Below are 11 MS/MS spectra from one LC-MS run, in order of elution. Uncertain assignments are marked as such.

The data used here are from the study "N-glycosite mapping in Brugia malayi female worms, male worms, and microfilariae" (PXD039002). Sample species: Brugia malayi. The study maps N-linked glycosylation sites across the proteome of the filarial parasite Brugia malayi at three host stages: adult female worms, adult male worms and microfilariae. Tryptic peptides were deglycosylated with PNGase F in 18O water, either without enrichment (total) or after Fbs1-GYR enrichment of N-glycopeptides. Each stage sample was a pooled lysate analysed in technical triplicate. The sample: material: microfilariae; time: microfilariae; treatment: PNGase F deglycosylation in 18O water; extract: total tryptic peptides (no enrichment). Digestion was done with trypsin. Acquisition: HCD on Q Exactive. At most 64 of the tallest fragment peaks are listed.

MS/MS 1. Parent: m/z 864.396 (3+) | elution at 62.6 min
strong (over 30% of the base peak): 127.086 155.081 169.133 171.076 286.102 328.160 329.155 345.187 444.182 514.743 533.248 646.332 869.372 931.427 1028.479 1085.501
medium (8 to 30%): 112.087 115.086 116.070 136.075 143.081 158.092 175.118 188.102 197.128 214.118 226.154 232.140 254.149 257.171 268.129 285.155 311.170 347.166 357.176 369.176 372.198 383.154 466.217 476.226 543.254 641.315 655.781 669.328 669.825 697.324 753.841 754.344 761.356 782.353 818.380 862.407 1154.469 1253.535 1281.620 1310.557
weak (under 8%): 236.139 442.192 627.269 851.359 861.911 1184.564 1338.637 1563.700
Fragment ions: R-NH3 immonium (112.087); int GP-CO (127.086); int P(+15.99)G-CO (143.081); int GP (155.081); y1-NH3 (158.092); int PV-CO (169.133); int P(+15.99)G (171.076); y1 (175.118); int PV (197.128); y2 (232.140); int GPV (254.149); int GPP(+15.99) (268.129); int GDP(+15.99) (286.102); int GPVG (311.170); y3-NH3 (328.160); b3 (329.155); y3 (345.187); int DGPV (369.176); int PP(+15.99)GD (383.154); int P(+15.99)GDVG (442.192); b4 (444.182); y9++ (466.217); y4 (476.226); y10++ (514.743); y5 (533.248); y11++ (543.254); b13++ (627.269); y13++ (641.315); y6 (646.332); b14++ (655.781); a7 (669.328); y14++ (669.825); b7 (697.324); b16++ (753.841); b8 (754.344); y7 (761.356); b17++ (782.353); y8 (818.380); b9-H2O (851.359); y18++ (861.911); y18++ M+1 (862.407); b9 (869.372); y9 (931.427); y10 (1028.479); y11 (1085.501); b12 (1154.469); y12 (1184.564); b13 (1253.535); y13 (1281.620); b14 (1310.557); y14 (1338.637); b17 (1563.700)
Sequence: DGRDGPVGDP(+15.99)GDVGPVGPP(+15.99)GDIGMP(+15.99)GR
Est. probability: 0.70

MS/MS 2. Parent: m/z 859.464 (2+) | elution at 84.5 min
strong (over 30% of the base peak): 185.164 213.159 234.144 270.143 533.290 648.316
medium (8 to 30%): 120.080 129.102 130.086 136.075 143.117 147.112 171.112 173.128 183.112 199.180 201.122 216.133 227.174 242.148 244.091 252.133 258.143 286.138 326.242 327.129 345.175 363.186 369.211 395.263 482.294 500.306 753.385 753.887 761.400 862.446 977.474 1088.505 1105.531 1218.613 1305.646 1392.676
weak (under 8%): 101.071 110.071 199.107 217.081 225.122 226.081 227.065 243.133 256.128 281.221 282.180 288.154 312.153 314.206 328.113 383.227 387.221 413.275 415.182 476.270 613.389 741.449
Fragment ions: Q immonium (101.071); y1-H2O (129.102); y1-NH3 (130.086); int GI-CO (143.117); y1 (147.112); int GI (171.112); int IS-CO (173.128); int IS-H2O (183.112); a2 (185.164); int LI-CO (199.180); int IS (201.122); b2 (213.159); y2-H2O (216.133); int DT (217.081); int IE-H2O (225.122); int LI (227.174); y2 (234.144); int LQ (242.148); int IE (243.133); int QD (244.091); int ISS-H2O (270.143); int LN(+0.98)G (286.138); int ISS (288.154); int LIS (314.206); b3 (326.242); y3-H2O (345.175); y3 (363.186); b4-H2O (395.263); b4 (413.275); int N(+0.98)GIE (415.182); y4 (476.270); b5-H2O (482.294); b5 (500.306); y5 (533.290); b6 (613.389); y6 (648.316); b7 (741.449); y14++ (753.385); y14++ M+1 (753.887); y7 (761.400); y8 (862.446); y9 (977.474); y10-NH3 (1088.505); y10 (1105.531); y11 (1218.613); y12 (1305.646); y13 (1392.676)
Sequence: VLISSLQDTLN(+0.98)GIESK
Est. probability: 0.99
PTMs: deamidation on N11

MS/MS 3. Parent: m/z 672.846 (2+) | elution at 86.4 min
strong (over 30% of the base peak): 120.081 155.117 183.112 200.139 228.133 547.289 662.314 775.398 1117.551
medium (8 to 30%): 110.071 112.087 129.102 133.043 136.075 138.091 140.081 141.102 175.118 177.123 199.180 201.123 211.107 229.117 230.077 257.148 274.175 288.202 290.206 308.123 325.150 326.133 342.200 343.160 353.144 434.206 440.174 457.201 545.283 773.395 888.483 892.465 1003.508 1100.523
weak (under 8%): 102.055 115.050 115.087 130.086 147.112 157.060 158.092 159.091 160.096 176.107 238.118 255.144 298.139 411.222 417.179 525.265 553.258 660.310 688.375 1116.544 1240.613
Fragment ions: R-NH3 immonium (112.087); C(cam) immonium (133.043); y1-NH3 (158.092); y1 (175.118); a2 (200.139); b2-NH3 (211.107); b2 (228.133); y2-NH3 (255.144); b3-NH3 (325.150); int DLI (342.200); int LND (343.160); b4-NH3 (440.174); b4 (457.201); y4 (545.283); b5-NH3 (553.258); y5 (660.310); y6 (773.395)
Sequence: NLNDLIDLC(+57.02)PR selected as M+2
Est. probability: 0.95
PTMs: carbamidomethylation on C9
Source protein: F-actin-capping protein subunit beta (bma-cap-2, A0A0H5S6L4)
Location: 24-34

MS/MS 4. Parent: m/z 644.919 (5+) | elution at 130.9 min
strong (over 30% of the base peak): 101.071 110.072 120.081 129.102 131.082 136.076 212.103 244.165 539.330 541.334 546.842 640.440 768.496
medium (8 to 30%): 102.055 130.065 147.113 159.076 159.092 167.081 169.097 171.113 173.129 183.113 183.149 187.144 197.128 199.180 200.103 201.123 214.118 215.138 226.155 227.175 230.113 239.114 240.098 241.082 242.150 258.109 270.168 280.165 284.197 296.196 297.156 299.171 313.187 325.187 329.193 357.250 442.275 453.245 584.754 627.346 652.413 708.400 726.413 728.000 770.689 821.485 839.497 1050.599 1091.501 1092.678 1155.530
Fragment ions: Q immonium (101.071); E immonium (102.055); H immonium (110.072); F immonium (120.081); a2 (131.082); b2 (159.076); b3-H2O (212.103); b3 (230.113); y5++ (270.168); int IAQ (313.187); y3 (329.193); y4 (442.275); y5 (539.330); b11++ (584.754); y6 (652.413); b20+++ (728.000); b21+++ (770.689); b20++ (1091.501); b21++ (1155.530)
Sequence: SAASLHHDSFDTQQSFHTIAQQELPLGPR selected as M+2
Est. probability: 0.90
PTMs: none
Source protein: BMA-DLG-1 (Bma-dlg-1, A0A0I9N4K6)
Location: 436-464

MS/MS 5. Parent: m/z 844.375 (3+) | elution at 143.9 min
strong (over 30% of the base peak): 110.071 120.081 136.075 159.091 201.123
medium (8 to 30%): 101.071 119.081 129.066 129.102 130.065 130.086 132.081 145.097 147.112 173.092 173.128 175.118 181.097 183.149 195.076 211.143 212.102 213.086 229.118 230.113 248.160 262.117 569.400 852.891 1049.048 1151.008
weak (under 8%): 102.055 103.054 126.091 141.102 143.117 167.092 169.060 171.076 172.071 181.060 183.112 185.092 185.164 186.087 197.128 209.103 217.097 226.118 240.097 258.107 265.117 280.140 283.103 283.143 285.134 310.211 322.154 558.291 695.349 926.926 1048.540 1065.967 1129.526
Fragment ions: Q immonium (101.071); E immonium (102.055); H immonium (110.071); F immonium (120.081); y1-H2O (129.102); y1-NH3 (130.086); Y immonium (136.075); y1 (147.112); W immonium (159.091); int GN (172.071); int QG (186.087); int AH (209.103); b2-H2O (212.102); b2-NH3 (213.086); b2 (230.113); y2 (248.160); int YT (265.117); int AAH (280.140); int HF (285.134); y4 (558.291); y5 (695.349); y14++ (852.891); y9 (1129.526); y19++ (1151.008)
Sequence: TQGNDYFGQGFWYEAAHFYTK selected as M+1
Est. probability: 0.90
PTMs: none

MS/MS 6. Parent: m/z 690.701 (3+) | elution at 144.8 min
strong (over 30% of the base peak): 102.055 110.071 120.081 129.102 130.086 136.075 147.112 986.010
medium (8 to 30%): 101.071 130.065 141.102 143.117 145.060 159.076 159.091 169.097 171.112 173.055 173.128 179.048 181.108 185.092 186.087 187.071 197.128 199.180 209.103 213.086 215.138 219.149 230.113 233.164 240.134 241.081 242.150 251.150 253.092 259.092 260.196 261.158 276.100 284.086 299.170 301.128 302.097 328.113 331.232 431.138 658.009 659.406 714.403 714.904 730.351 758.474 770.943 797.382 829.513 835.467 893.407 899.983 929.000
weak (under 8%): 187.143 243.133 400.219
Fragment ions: Q immonium (101.071); E immonium (102.055); H immonium (110.071); y1-H2O (129.102); y1-NH3 (130.086); Y immonium (136.075); y1 (147.112); int SAA (230.113); int AAV (242.150); y2 (260.196); int N(+0.98)GE-H2O (284.086); int LGQ (299.170); int N(+0.98)GE (302.097); y3 (331.232); int N(+0.98)GEE (431.138); y7 (659.406); y14++ (714.403); y14++ M+1 (714.904); y8 (758.474); y15++ (770.943); y9 (829.513); y16++ (835.467); y17++ (899.983); y19++ (986.010)
Sequence: VN(+0.98)GEELGQLYHAVSAAVALK
Est. probability: 0.98
PTMs: deamidation on N2
Source protein: Dolichyl-diphosphooligosaccharide--protein glycosyltransferase subunit 2 (bma-ostd-1, A0A0H5SK22)
Location: 82-101

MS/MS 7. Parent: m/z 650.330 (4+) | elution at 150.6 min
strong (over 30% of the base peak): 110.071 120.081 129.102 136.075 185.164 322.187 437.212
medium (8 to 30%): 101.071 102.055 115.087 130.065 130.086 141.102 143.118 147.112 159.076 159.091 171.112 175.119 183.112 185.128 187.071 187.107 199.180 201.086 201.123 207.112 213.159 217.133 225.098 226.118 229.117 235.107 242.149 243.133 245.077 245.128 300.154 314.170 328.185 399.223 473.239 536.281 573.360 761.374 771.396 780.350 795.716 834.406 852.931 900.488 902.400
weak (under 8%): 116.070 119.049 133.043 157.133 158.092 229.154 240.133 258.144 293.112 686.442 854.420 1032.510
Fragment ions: E immonium (102.055); H immonium (110.071); F immonium (120.081); Y immonium (136.075); int AI-CO (157.133); y1-NH3 (158.092); int DA-CO (159.076); y1 (175.119); int AI (185.128); a2 (185.164); int DA (187.071); int ID-CO (201.123); b2 (213.159); int PF-CO (217.133); int ID (229.117); int LE (243.133); int ED (245.077); int PF (245.128); int YE (293.112); int IDA (300.154); y2 (322.187); b3 (328.185); b4 (399.223); y3 (437.212); int PFID (473.239); y4 (536.281); b13++ (771.396); y6 (780.350); y19+++ (795.716); b14++ (852.931)
Sequence: VIDAIKPFIDHYEYLEDVDFR selected as M+1
Est. probability: 0.99
PTMs: none
Source protein: Torsin (Bm6374, A0A0H5SHH5)
Location: 184-204

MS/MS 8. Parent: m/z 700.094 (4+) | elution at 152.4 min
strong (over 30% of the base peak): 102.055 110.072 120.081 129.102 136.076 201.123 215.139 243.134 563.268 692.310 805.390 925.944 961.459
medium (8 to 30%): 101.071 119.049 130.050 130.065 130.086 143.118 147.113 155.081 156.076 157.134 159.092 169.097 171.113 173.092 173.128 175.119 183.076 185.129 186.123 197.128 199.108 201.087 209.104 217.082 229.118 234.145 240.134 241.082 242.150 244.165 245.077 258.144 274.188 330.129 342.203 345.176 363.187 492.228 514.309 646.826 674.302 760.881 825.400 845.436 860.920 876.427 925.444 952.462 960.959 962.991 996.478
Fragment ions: Q immonium (101.071); E immonium (102.055); H immonium (110.072); y1-H2O (129.102); y1-NH3 (130.086); y1 (147.113); int AL-CO (157.134); y3-H2O++ (173.092); int EA-H2O (183.076); int AL (185.129); int EA (201.087); int EV-CO (201.123); int HA (209.104); a2 (215.139); int ES (217.082); int EV (229.118); y2 (234.145); int EK-H2O (240.134); int LQ (242.150); b2 (243.134); int DE (245.077); int EK (258.144); int EAE (330.129); b3 (342.203); y3-H2O (345.176); y3 (363.187); y4 (492.228); y5 (563.268); b11++ (646.826); y6-H2O (674.302); y6 (692.310); b13++ (760.881); y7 (805.390); b14++ (825.400); b15++ (860.920); y8 (876.427); b16++ (925.444); b16++ M+1 (925.944); b17++ (960.959); b17++ M+1 (961.459); b18++ (996.478)
Sequence: LEVEKDELQHALDEAEAALEAEESK selected as M+1
Est. probability: 0.99
PTMs: none

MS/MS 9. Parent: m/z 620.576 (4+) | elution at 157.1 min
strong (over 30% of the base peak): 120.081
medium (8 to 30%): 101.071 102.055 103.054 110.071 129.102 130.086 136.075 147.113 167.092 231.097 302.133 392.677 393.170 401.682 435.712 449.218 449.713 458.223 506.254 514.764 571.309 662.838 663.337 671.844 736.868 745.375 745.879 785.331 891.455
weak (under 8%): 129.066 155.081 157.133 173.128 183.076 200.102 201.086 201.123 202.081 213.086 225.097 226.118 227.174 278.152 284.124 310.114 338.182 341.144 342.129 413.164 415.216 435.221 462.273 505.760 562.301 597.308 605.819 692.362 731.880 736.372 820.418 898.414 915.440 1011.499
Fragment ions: a1 (101.071); E immonium (102.055); H immonium (110.071); F immonium (120.081); y1-H2O (129.102); y1-NH3 (130.086); y1 (147.113); int LS-CO (173.128); int EA-H2O (183.076); int AQ (200.102); int EA (201.086); int LS (201.123); int SN (202.081); int TE-H2O (213.086); b2-H2O (225.097); int IL (227.174); int TE (231.097); y2 (278.152); int TEA-H2O (284.124); int TEA (302.133); int H(+57.02)D (310.114); b3-H2O (338.182); b6-H2O++ (392.677); b6-NH3++ (393.170); b6++ (401.682); int TEAL (415.216); b7-H2O++ (449.218); b7-NH3++ (449.713); b7++ (458.223); y4 (462.273); b8-H2O++ (505.760); b8-NH3++ (506.254); b8++ (514.764); b9-H2O++ (562.301); b9++ (571.309); b10-H2O++ (605.819); b11-H2O++ (662.838); b11-NH3++ (663.337); b11++ (671.844); y6 (692.362); b12-H2O++ (736.372); b12-NH3++ (736.868); b12++ (745.375); b12++ M+1 (745.879); b6-NH3 (785.331); y7 (820.418); y8 (891.455); b7-NH3 (898.414); b7 (915.440); b8-NH3 (1011.499)
Sequence: QNLHH(+57.02)DILLSNFVAQTEALMK
Est. probability: 0.35
Not ruled out: QNLH(+57.02)HDILLSNFVAQTEALMK [0.35]
These differ only in where the modification sits.

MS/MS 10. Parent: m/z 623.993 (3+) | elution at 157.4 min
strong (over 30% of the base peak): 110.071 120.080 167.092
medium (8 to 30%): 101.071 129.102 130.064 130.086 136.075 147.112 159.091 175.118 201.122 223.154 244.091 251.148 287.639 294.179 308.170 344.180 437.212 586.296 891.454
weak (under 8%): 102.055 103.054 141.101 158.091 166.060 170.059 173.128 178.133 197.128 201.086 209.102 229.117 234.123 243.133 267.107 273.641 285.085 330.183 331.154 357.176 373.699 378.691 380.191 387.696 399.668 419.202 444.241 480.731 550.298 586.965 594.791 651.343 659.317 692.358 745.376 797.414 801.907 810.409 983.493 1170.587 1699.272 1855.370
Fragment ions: Q immonium (101.071); H immonium (110.071); F immonium (120.080); y1-H2O (129.102); y1-NH3 (130.086); y1 (147.112); W immonium (159.091); int SL-CO (173.128); int SL (201.122); a2 (223.154); int DQ (244.091); b2 (251.148); y2 (294.179); b5++ (344.180); int DQL (357.176); b6-H2O++ (378.691); b6++ (387.696); b3-H2O (419.202); b3 (437.212); b7++ (444.241); b4 (550.298); y13+++ (586.296); b9++ (594.791); y6 (797.414); y12++ (810.409); y7 (983.493)
Sequence: LHE(+57.02)LHSLWDQLFFK
Est. probability: 0.60
Not ruled out: LHELH(+57.02)SLWDQLFFK [0.10]
These differ only in where the modification sits.

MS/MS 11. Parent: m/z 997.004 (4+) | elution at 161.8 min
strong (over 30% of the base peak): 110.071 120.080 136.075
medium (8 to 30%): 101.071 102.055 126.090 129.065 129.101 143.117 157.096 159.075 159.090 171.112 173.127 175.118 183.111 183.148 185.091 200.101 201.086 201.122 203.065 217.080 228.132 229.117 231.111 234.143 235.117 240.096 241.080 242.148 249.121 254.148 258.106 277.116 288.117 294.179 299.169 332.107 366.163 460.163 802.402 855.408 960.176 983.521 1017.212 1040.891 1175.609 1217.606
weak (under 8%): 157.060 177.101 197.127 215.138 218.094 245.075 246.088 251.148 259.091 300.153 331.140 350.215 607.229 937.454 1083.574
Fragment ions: none
Sequence: not identified